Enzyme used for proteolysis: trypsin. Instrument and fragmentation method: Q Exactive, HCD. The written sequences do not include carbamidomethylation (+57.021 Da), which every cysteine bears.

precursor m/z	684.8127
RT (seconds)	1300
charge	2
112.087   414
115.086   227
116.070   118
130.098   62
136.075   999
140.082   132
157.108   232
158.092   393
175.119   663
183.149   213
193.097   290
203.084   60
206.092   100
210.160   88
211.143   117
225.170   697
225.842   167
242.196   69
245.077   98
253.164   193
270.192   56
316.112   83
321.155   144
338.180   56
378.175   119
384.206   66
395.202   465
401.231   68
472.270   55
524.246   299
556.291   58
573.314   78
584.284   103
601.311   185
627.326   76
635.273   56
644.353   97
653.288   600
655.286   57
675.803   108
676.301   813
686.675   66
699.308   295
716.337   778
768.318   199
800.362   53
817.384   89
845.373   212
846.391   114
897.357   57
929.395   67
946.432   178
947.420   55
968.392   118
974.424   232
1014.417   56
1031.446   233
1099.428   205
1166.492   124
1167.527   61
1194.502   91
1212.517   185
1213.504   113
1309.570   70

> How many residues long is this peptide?
It contains 11 residues.

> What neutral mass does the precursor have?
1367.611 Da, calculated as (m/z − 1.00728) × 2.

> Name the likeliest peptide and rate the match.
RLMAEDEEGYR
Assignment confidence: 99%

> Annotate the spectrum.
175.119 is y1; 338.180 is y2; 395.202 is y3; 524.246 is y4; 653.288 is y5; 768.318 is y6; 897.357 is y7; 968.392 is y8; 1099.428 is y9; 1212.517 is y10; 270.192 is b2; 401.231 is b3; 472.270 is b4; 601.311 is b5; 716.337 is b6; 845.373 is b7; 974.424 is b8; 1031.446 is b9; 1194.502 is b10; 157.108 is y1-H2O; 158.092 is y1-NH3; 321.155 is y2-NH3; 378.175 is y3-NH3; 635.273 is y5-H2O; 253.164 is b2-NH3; 384.206 is b3-NH3; 584.284 is b5-NH3; 699.308 is b6-NH3; 1014.417 is b9-NH3; 242.196 is a2; 573.314 is a5; 817.384 is a7; 946.432 is a8; 675.803 is parent-H2O²⁺; 676.301 is parent-NH3²⁺; 203.084 is internal-MA; 245.077 is internal-ED; 316.112 is internal-AED; 112.087 is imm R-NH3; 136.075 is imm Y

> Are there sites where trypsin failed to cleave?
The sequence shows 1: after R1.

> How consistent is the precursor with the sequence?
The m/z should be 684.8143 in theory, so the error is -2.3 ppm.